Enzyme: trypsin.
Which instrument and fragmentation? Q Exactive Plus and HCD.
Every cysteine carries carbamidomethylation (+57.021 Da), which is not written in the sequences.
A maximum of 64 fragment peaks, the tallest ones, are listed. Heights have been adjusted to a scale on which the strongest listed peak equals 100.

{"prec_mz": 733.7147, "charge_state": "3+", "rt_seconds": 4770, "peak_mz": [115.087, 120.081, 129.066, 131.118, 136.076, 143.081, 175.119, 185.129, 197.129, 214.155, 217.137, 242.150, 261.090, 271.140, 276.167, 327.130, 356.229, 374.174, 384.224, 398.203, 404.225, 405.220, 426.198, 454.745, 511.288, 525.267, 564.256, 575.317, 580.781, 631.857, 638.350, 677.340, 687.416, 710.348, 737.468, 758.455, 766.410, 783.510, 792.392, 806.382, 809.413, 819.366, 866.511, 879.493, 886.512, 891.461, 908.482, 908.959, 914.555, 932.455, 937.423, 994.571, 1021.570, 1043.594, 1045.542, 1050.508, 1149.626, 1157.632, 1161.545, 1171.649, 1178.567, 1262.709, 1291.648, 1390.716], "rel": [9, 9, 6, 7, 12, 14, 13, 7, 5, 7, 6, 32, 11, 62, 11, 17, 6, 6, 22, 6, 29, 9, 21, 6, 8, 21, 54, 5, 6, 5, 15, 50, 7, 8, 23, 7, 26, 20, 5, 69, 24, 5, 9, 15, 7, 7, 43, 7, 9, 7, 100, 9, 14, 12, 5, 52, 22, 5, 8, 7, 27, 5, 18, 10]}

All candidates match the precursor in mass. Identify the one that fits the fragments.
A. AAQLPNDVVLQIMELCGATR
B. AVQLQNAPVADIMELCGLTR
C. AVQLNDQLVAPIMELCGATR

A, namely AAQLPNDVVLQIMELCGATR.

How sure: 99%
Peaks accounted for:
* 175.12 = y1
* 276.17 = y2
* 404.23 = y4
* 564.26 = y5
* 677.34 = y6
* 806.38 = y7
* 937.42 = y8
* 1050.51 = y9
* 1178.57 = y10
* 1291.65 = y11
* 1390.72 = y12
* 143.08 = b2
* 271.14 = b3
* 384.22 = b4
* 710.35 = b7
* 809.41 = b8
* 908.48 = b9
* 1021.57 = b10
* 1149.63 = b11
* 1262.71 = b12
* 1161.55 = y10-NH3
* 580.78 = y10-H2O 2+
* 792.39 = b8-NH3
* 891.46 = b9-NH3
* 115.09 = a2
* 356.23 = a4
* 129.07 = internal-GA
* 214.16 = internal-QL-CO
* 242.15 = internal-QL
* 261.09 = internal-ME
* 327.13 = internal-PND
* 374.17 = internal-IME
* 426.20 = internal-PNDV
* 525.27 = internal-PNDVV
* 638.35 = internal-PNDVVL